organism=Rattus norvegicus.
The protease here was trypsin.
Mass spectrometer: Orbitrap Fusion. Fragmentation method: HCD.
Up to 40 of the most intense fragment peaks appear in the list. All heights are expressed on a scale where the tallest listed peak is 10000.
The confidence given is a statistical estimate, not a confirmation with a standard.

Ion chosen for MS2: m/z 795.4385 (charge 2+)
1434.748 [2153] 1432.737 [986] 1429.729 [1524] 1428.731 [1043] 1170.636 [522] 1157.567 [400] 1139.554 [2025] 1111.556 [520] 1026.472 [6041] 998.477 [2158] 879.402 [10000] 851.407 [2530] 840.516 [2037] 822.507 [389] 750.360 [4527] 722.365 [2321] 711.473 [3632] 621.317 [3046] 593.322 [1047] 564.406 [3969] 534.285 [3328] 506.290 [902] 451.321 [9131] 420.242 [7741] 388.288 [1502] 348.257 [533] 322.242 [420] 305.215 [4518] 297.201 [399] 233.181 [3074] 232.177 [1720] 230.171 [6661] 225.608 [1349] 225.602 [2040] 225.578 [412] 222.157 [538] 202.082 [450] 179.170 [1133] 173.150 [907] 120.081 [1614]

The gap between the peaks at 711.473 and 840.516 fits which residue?
The spacing comes out at 129.043. That corresponds to glutamate (E), residue mass 129.043.

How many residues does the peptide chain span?
The peptide is 8 residues long.

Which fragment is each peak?
- y1+ +K[+304.2071], 451.321
- y2+ +L, 564.406
- y3+ +F, 711.473
- y4+ +E, 840.516
- y7+ +NSE, 1170.636
- b1+ +[+304.2071]-D, 420.242
- b2+ +N, 534.285
- b3+ +S, 621.317
- b4+ +E, 750.360
- b5+ +E, 879.402
- b6+ +F, 1026.472
- b7+ +L, 1139.554
- y4-H2O+, 822.507
- a2+, 506.290
- a3+, 593.322
- a4+, 722.365
- a5+, 851.407
- a6+, 998.477
- a7+, 1111.556
- internal NS, 202.082
- imm F, 120.081
- whole tag, 305.215

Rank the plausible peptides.
[+304.2071]-DNSEEFLK[+304.2071]
Probability: 99%
Close rivals: none